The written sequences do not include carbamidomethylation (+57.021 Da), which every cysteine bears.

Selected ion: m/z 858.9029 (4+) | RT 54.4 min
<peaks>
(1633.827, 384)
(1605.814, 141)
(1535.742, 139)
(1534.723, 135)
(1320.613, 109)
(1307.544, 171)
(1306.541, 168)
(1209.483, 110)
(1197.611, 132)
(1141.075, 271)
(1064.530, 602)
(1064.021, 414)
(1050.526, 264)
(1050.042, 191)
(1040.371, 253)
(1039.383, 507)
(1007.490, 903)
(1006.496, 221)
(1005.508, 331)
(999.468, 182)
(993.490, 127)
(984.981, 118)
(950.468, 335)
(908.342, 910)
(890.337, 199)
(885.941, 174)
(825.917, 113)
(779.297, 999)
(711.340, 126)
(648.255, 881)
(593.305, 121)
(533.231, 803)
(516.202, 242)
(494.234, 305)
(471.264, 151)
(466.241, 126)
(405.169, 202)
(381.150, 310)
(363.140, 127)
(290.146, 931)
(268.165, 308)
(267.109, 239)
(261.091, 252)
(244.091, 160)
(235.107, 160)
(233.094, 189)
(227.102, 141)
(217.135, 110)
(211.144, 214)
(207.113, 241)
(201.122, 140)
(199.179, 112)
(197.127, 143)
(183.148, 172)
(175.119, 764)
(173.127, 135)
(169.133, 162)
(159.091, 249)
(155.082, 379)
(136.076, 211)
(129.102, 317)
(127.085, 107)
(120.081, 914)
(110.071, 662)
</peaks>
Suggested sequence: FSESIGRLDWETLVHENLPGLMEMDQDDR (0.99)
PTMs: none | Precursor error: +1.8 ppm | Share of listed intensity explained: 81% | Residues the ladder does not order: F1-S2, E3-D9, W10-E11, L13-V14
Peaks accounted for:
779.30  y(6)
290.15  y(2)
120.08  immonium F
908.34  y(7)
1007.49  b(17)++
648.26  y(5)
533.23  y(4)
175.12  y(1)
110.07  immonium H
1064.53  b(18)++ isotope
1039.38  y(8)
1064.02  b(18)++
1633.83  b(14)
155.08  int PG
950.47  b(16)++
1005.51  b(9)
381.15  y(6)-H2O++
268.17  int LPG
494.23  int HENL
1141.08  b(20)++
261.09  int ME
159.09  immonium W
516.20  y(4)-NH3
207.11  a(2)
267.11  int HE
211.14  int LP
405.17  y(3)
890.34  y(7)-H2O
233.09  int ME-CO
885.94  b(15)++
183.15  int LP-CO
1307.54  y(11) isotope
1306.54  y(11)
235.11  b(2)
244.09  int EN
201.12  int SI
173.13  int SI-CO
1197.61  b(21)++
711.34  b(12)++
1209.48  y(10)
1320.61  b(11)
127.09  int PG-CO

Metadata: Precursors were fragmented using HCD. Source: synthetic peptides.